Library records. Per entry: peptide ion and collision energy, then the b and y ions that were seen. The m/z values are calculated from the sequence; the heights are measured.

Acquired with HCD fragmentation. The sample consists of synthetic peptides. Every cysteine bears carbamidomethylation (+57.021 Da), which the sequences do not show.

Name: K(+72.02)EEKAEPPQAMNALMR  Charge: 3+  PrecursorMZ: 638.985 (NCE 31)
x: 175.119, relInt: 23, ion: y1
x: 302.665, relInt: 1, ion: y5^2
x: 306.159, relInt: 15, ion: y2
x: 329.674, relInt: 4, ion: b5^2
x: 330.166, relInt: 23, ion: b2
x: 419.243, relInt: 9, ion: y3
x: 442.722, relInt: 12, ion: b7^2
x: 459.209, relInt: 7, ion: b3
x: 467.733, relInt: 1, ion: y8^2
x: 490.281, relInt: 16, ion: y4
x: 491.248, relInt: 2, ion: b8^2
x: 516.260, relInt: 38, ion: y9^2
x: 555.277, relInt: 5, ion: b9^2
x: 564.786, relInt: 100, ion: y10^2
x: 587.304, relInt: 30, ion: b4
x: 590.796, relInt: 3, ion: b10^2
x: 604.324, relInt: 42, ion: y5
x: 629.308, relInt: 1, ion: y11^2
x: 656.316, relInt: 2, ion: b11^2
x: 658.341, relInt: 24, ion: b5
x: 735.364, relInt: 37, ion: y6
x: 748.856, relInt: 2, ion: b13^2
x: 787.383, relInt: 95, ion: b6
x: 805.398, relInt: 2, ion: b14^2
x: 806.401, relInt: 62, ion: y7
x: 884.436, relInt: 9, ion: b7
x: 934.460, relInt: 27, ion: y8
x: 1031.512, relInt: 26, ion: y9
x: 1109.547, relInt: 2, ion: b9
x: 1128.565, relInt: 5, ion: y10
x: 1180.584, relInt: 2, ion: b10

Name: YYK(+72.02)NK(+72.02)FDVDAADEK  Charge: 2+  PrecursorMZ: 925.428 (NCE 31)
x: 147.113, relInt: 68, ion: y1
x: 276.155, relInt: 49, ion: y2
x: 327.134, relInt: 23, ion: b2
x: 391.182, relInt: 43, ion: y3
x: 462.219, relInt: 55, ion: y4
x: 505.227, relInt: 6, ion: y9^2
x: 527.250, relInt: 100, ion: b3
x: 533.257, relInt: 48, ion: y5
x: 552.256, relInt: 6, ion: b7^2
x: 605.285, relInt: 5, ion: y10^2
x: 641.293, relInt: 26, ion: b4
x: 648.284, relInt: 35, ion: y6
x: 659.304, relInt: 34, ion: b9^2
x: 662.307, relInt: 23, ion: y11^2
x: 747.352, relInt: 54, ion: y7
x: 762.365, relInt: 2, ion: y12^2
x: 862.379, relInt: 99, ion: y8
x: 1009.447, relInt: 46, ion: y9
x: 1209.563, relInt: 47, ion: y10
x: 1323.606, relInt: 27, ion: y11
x: 1574.701, relInt: 3, ion: b12
x: 1703.744, relInt: 4, ion: b13

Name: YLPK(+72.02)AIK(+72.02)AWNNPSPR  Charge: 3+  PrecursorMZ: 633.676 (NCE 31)
x: 175.119, relInt: 31, ion: y1
x: 228.632, relInt: 20, ion: y4^2
x: 277.155, relInt: 24, ion: b2
x: 287.665, relInt: 3, ion: b4^2
x: 342.675, relInt: 4, ion: y6^2
x: 359.204, relInt: 13, ion: y3
x: 456.257, relInt: 100, ion: y4
x: 479.784, relInt: 7, ion: b7^2
x: 570.299, relInt: 30, ion: y5
x: 571.291, relInt: 13, ion: y9^2
x: 574.324, relInt: 5, ion: b4
x: 645.361, relInt: 13, ion: b5
x: 663.352, relInt: 2, ion: y11^2
x: 665.364, relInt: 1, ion: b10^2
x: 684.342, relInt: 42, ion: y6
x: 758.445, relInt: 15, ion: b6
x: 811.936, relInt: 13, ion: y13^2
x: 814.428, relInt: 4, ion: b13^2
x: 868.478, relInt: 29, ion: y14^2
x: 870.422, relInt: 41, ion: y7
x: 941.459, relInt: 30, ion: y8
x: 1029.598, relInt: 3, ion: b8
x: 1141.575, relInt: 14, ion: y9
x: 1215.677, relInt: 1, ion: b9
x: 1254.659, relInt: 1, ion: y10
x: 1325.696, relInt: 4, ion: y11
x: 1525.812, relInt: 1, ion: y12

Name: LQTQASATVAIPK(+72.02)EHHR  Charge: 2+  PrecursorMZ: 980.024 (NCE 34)
x: 175.119, relInt: 27, ion: y1
x: 242.150, relInt: 33, ion: b2
x: 312.178, relInt: 12, ion: y2
x: 343.198, relInt: 9, ion: b3
x: 449.237, relInt: 15, ion: y3
x: 542.293, relInt: 5, ion: b5
x: 801.410, relInt: 5, ion: b8
x: 875.448, relInt: 100, ion: y6
x: 900.479, relInt: 7, ion: b9
x: 988.532, relInt: 26, ion: y7
x: 1059.569, relInt: 52, ion: y8
x: 1158.638, relInt: 24, ion: y9
x: 1259.686, relInt: 30, ion: y10
x: 1330.723, relInt: 15, ion: y11
x: 1417.755, relInt: 32, ion: y12
x: 1488.792, relInt: 25, ion: y13

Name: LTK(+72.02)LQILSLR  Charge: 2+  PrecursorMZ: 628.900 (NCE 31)
x: 175.119, relInt: 100, ion: y1
x: 215.139, relInt: 14, ion: b2
x: 288.203, relInt: 10, ion: y2
x: 375.235, relInt: 27, ion: y3
x: 415.255, relInt: 21, ion: b3
x: 421.777, relInt: 1, ion: y7^2
x: 488.319, relInt: 35, ion: y4
x: 521.835, relInt: 10, ion: y8^2
x: 528.339, relInt: 8, ion: b4
x: 572.358, relInt: 4, ion: y9^2
x: 601.403, relInt: 30, ion: y5
x: 656.398, relInt: 8, ion: b5
x: 729.462, relInt: 76, ion: y6
x: 769.482, relInt: 2, ion: b6
x: 842.546, relInt: 70, ion: y7
x: 1042.662, relInt: 35, ion: y8
x: 1143.710, relInt: 7, ion: y9

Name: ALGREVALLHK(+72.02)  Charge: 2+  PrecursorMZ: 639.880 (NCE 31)
x: 110.071, relInt: 27, ion: imm(H)
x: 185.128, relInt: 7, ion: b2
x: 219.134, relInt: 26, ion: y1
x: 242.150, relInt: 8, ion: b3
x: 313.685, relInt: 3, ion: b6^2
x: 327.203, relInt: 2, ion: y5^2
x: 349.203, relInt: 2, ion: b7^2
x: 356.193, relInt: 4, ion: y2
x: 405.745, relInt: 1, ion: b8^2
x: 462.287, relInt: 3, ion: b9^2
x: 469.277, relInt: 6, ion: y3
x: 519.309, relInt: 4, ion: y8^2
x: 582.361, relInt: 1, ion: y4
x: 626.362, relInt: 100, ion: b6
x: 653.398, relInt: 1, ion: y5
x: 697.399, relInt: 64, ion: b7
x: 810.483, relInt: 65, ion: b8
x: 923.567, relInt: 44, ion: b9

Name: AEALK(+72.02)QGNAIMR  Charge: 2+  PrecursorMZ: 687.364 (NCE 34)
x: 175.119, relInt: 36, ion: y1
x: 201.087, relInt: 46, ion: b2
x: 272.124, relInt: 53, ion: b3
x: 306.159, relInt: 10, ion: y2
x: 385.208, relInt: 7, ion: b4
x: 419.243, relInt: 6, ion: y3
x: 478.246, relInt: 2, ion: b9^2
x: 490.281, relInt: 7, ion: y4
x: 495.263, relInt: 6, ion: y8^2
x: 551.805, relInt: 2, ion: y9^2
x: 585.324, relInt: 4, ion: b5
x: 604.324, relInt: 7, ion: y5
x: 661.345, relInt: 68, ion: y6
x: 789.404, relInt: 100, ion: y7
x: 955.484, relInt: 2, ion: b9
x: 989.520, relInt: 80, ion: y8
x: 1102.604, relInt: 21, ion: y9
x: 1173.641, relInt: 21, ion: y10

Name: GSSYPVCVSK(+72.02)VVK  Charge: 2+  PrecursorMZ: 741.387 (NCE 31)
x: 145.061, relInt: 35, ion: b2
x: 147.113, relInt: 100, ion: y1
x: 232.093, relInt: 58, ion: b3
x: 246.181, relInt: 14, ion: y2
x: 345.250, relInt: 9, ion: y3
x: 492.209, relInt: 6, ion: b5
x: 545.366, relInt: 30, ion: y4
x: 632.398, relInt: 55, ion: y5
x: 712.876, relInt: 47, ion: y12^2
x: 731.466, relInt: 54, ion: y6
x: 1137.525, relInt: 1, ion: b10
x: 1424.745, relInt: 50, ion: y12

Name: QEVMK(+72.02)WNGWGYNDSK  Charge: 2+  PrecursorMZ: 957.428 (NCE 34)
x: 147.113, relInt: 55, ion: y1
x: 234.145, relInt: 59, ion: y2
x: 258.108, relInt: 100, ion: b2
x: 349.172, relInt: 17, ion: y3
x: 357.177, relInt: 85, ion: b3
x: 463.215, relInt: 50, ion: y4
x: 488.217, relInt: 14, ion: b4
x: 626.278, relInt: 36, ion: y5
x: 683.299, relInt: 94, ion: y6
x: 869.379, relInt: 27, ion: y7
x: 926.400, relInt: 49, ion: y8
x: 1040.443, relInt: 65, ion: y9
x: 1226.522, relInt: 65, ion: y10
x: 1426.639, relInt: 22, ion: y11